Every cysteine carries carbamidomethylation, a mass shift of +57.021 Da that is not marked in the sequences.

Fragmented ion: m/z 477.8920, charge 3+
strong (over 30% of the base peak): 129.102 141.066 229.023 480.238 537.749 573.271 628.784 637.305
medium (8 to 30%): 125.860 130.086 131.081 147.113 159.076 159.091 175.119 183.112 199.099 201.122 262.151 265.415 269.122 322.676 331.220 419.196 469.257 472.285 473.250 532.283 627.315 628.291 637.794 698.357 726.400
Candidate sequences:
- GTQADWESPERR (secure)
Mods: none; Chemical formula: C59H90N20O22; Explained intensity: 63%; Bonds covered: 7 of 11; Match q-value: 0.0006; Taxon: Homo sapiens; Order taken from the database: G1-T2, W6-E7, S8-E10
Assignments: a2 (131.081), b2-H2O (141.066), b2 (159.076), imm. W (159.091), y1 (175.119), b3-H2O (269.122), y5(2+) (322.676), y2 (331.220), y7(2+) (480.238), y8(2+) (537.749), y9(2+) (573.271), y5-NH3 (627.315), y10-H2O(2+) (628.291), y10-NH3(2+) (628.784), y10(2+) (637.305)

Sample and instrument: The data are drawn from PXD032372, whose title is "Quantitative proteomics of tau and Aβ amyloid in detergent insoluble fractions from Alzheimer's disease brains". Species: Homo sapiens. Experimental condition: material: frontal cortex; clinical group: Alzheimer's disease. The peptides result from digestion with trypsin. These are HCD spectra acquired on Orbitrap Eclipse.